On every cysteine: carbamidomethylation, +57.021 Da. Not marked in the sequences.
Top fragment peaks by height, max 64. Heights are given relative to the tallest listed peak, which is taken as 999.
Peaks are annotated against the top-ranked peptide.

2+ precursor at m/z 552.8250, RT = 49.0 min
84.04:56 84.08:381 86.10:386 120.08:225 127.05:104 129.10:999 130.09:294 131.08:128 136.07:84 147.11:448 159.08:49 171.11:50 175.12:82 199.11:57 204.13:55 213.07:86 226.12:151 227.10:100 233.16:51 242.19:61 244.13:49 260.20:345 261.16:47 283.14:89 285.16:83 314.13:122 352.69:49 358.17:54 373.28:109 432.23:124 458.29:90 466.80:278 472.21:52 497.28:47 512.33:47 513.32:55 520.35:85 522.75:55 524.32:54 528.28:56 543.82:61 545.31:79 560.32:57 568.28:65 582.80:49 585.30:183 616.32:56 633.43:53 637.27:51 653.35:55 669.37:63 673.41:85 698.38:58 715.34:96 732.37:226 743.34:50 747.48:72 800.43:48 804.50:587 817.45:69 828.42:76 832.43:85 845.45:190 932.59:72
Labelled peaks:
m/z 147.11: y1
m/z 260.20: y2
m/z 373.28: y3
m/z 520.35: y4
m/z 633.43: y5
m/z 747.48: y6
m/z 804.50: y7
m/z 932.59: y8
m/z 466.80: y8++
m/z 524.32: y9++
m/z 358.17: b4
m/z 472.21: b5
m/z 585.30: b6
m/z 732.37: b7
m/z 845.45: b8
m/z 129.10: y1-H2O
m/z 130.09: y1-NH3
m/z 242.19: y2-H2O
m/z 458.29: y8-NH3++
m/z 283.14: b3-H2O
m/z 568.28: b6-NH3
m/z 715.34: b7-NH3
m/z 828.42: b8-NH3
m/z 817.45: a8
m/z 543.82: precursor-H2O++
m/z 233.16: internal LF-CO
m/z 244.13: internal DK
m/z 261.16: internal LF
m/z 285.16: internal GNL
m/z 432.23: internal GNLF
m/z 84.08: imm. K-NH3
m/z 86.10: imm. L/I
m/z 120.08: imm. F
Top hit: GDKGNLFILK
Certainty: 0.99
Could also be: -
Chemical formula: C51H85N13O14; Theoretical neutral mass: 1103.6339 Da; Intensity explained: 74%; Neutral mass: 1103.635 Da

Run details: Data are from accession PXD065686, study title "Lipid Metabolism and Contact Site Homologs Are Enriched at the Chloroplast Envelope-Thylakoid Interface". The sample is from Lathyrus oleraceus. Digest: trypsin. Instrument used: Orbitrap Eclipse.